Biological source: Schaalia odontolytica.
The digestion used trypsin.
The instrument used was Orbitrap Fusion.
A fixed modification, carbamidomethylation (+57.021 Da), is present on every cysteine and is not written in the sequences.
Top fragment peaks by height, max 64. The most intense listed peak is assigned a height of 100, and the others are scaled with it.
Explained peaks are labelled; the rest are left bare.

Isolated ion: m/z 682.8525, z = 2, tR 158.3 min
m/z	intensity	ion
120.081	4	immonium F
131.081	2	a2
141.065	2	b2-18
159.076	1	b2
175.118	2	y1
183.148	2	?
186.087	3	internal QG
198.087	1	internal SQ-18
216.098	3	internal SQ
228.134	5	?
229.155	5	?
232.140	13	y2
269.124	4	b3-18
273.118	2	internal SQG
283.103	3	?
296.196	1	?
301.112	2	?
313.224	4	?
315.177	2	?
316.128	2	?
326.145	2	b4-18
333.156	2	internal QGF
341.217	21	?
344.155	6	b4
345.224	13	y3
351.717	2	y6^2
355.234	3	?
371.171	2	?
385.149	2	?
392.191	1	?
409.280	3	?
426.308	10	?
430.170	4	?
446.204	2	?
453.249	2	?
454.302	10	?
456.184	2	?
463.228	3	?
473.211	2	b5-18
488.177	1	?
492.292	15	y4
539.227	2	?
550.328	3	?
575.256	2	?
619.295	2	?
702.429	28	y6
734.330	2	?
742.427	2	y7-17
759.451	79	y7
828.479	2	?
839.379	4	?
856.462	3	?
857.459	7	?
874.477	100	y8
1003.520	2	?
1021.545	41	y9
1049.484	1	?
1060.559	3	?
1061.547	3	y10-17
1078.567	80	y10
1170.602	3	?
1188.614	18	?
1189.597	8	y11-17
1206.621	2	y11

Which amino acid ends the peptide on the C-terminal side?
R, that is, arginine.

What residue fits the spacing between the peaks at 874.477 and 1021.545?
The residue matching the gap of 147.068 is phenylalanine (F), residue mass 147.068.

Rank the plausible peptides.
{"ASQGFN[Deamidated]GPLFIGR": "very high, 99%"}